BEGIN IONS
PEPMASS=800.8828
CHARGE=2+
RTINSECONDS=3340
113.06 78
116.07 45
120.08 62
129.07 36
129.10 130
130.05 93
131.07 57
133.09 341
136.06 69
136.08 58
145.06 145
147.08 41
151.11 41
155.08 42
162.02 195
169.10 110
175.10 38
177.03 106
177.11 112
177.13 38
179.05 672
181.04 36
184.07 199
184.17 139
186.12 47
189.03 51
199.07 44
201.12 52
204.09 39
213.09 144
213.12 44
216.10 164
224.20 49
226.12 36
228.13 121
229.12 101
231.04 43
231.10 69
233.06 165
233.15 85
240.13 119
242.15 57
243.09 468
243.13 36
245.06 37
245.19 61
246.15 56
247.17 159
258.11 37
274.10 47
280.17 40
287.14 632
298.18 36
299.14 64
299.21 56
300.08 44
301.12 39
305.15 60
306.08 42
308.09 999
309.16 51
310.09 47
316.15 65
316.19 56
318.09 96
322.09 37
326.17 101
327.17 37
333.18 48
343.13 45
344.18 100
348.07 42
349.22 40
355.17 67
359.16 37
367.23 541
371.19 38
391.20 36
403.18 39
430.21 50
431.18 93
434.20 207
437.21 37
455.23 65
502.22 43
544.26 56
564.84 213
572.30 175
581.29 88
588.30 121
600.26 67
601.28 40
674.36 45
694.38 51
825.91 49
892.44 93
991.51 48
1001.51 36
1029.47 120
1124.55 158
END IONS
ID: AGIENDPGFGAPAASQV
Assignment confidence: very likely
Mods: none; Formula: C69H105N19O25; Theoretical neutral mass: 1599.7529 Da; Bond coverage: 7 of 16; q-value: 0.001; Source protein: Clathrin light chain B (Cltb, Q6IRU5); Position in protein: 36-52; Organism: Mus musculus
Annotated peaks:
120.08: immonium F
129.07: b2
228.13: y2-H2O
229.12: y2-NH3
242.15: b3
246.15: y2
316.15: y3-NH3
333.18: y3
371.19: b4
572.30: y6
600.26: b6
1001.51: y11
1029.47: b11

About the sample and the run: Sample from Mus musculus. These peptides were analyzed without prior protease digestion. The data were collected using HCD fragmentation.